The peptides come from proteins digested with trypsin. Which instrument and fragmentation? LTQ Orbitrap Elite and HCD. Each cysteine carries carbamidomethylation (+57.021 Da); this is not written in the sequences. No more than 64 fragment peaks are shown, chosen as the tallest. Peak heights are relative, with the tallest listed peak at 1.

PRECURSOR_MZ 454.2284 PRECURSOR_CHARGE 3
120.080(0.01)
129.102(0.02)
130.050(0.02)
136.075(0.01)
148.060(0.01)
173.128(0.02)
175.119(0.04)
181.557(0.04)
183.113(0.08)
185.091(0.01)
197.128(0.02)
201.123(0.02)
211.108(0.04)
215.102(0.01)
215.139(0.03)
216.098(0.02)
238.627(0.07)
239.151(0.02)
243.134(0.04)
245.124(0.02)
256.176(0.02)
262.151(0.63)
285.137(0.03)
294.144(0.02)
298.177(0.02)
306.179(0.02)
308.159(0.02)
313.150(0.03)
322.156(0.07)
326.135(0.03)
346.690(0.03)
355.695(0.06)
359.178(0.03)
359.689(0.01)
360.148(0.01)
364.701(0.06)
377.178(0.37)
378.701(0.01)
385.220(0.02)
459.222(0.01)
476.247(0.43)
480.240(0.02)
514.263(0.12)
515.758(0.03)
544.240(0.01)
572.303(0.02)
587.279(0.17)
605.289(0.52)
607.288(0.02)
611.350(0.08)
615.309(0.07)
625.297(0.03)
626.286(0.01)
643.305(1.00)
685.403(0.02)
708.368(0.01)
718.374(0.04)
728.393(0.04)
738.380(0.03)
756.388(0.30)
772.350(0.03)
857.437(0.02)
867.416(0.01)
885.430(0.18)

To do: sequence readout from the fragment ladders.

Precursor m/z = 454.2284, charge = 3+, neutral mass = 1359.663 Da.

For the y series, read from the C-terminus and start from water plus a proton (19.018):
y1 175.119: +156.101 = R
y2 262.151: +87.032 = S
y3 377.178: +115.027 = D
y4 476.247: +99.069 = V
y5 605.289: +129.042 = E
y6 718.374: +113.085 = L/I
From the final y ion to the whole peptide (MH+): 642.30 = unidentified residues

b fragments, read from the N-terminus, starting with one proton (1.007):
b2 256.176: +255.169 = tentatively R + V, order unknown
b3 385.220: +129.044 = E
b4 514.263: +129.043 = E
b5 643.305: +129.042 = E
b6 756.388: +113.083 = L/I
b7 885.430: +129.042 = E

What the steps support is (255.169 Da)EEELEVDSR; they leave the rest open. L is written for L/I.

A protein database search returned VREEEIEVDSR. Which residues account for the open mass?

255.169 Da is VR, whose residues add up to 255.170.
Calculated mass 1359.663 Da; observed 1359.663 Da.

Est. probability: 0.99
Annotated peaks: 120.08 b2-NH3²⁺, 175.12 y1, 215.10 internal VD, 215.14 internal EI-CO, 238.63 y4²⁺, 239.15 b2-NH3, 243.13 internal EI, 245.12 y2-NH3, 256.18 b2, 262.15 y2, 294.14 y5-H2O²⁺, 313.15 b5-H2O²⁺, 322.16 b5²⁺, 359.69 y6²⁺, 360.15 y3-NH3, 377.18 y3, 378.70 b6²⁺, 385.22 b3, 459.22 y4-NH3, 476.25 y4, 514.26 b4, 544.24 internal REEE, 587.28 y5-H2O, 605.29 y5, 615.31 a5, 625.30 b5-H2O, 643.31 b5, 718.37 y6, 728.39 a6, 738.38 b6-H2O, 756.39 b6, 857.44 a7, 867.42 b7-H2O, 885.43 b7